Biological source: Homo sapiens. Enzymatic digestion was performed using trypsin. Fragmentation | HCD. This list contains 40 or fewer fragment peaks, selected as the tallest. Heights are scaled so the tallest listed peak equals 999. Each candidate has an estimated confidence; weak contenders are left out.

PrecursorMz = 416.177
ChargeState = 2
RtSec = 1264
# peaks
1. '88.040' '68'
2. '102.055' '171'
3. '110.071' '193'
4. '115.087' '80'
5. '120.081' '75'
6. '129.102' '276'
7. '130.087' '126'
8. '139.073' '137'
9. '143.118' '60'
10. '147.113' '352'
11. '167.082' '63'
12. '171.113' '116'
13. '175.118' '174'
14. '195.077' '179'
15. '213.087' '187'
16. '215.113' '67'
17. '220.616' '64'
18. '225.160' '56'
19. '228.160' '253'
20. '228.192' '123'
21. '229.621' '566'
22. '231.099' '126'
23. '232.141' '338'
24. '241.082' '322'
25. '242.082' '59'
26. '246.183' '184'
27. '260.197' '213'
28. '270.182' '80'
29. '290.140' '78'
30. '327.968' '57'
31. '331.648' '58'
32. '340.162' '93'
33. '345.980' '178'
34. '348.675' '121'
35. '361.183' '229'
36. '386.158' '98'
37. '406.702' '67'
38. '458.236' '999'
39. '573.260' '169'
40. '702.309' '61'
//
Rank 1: EEDPEGR
Posterior probability: 99%
Next best: none
Modified residues: none; Formula: C32H50N10O16; Calculated mass: 830.3406 Da; Bonds covered: 6 of 6; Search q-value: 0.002; Termini: one end was not made by the enzyme; Residues whose order the peaks leave open: none
Interpreted peaks:
y4 458.236
y4²⁺ 229.621
y2 232.141
b2-H2O 241.082
y3 361.183
internal DP 213.087
y1 175.118
a1 102.055
y5 573.260
a2 231.099
imm. D 88.040
y2-NH3 215.113
y4-H2O²⁺ 220.616
y6 702.309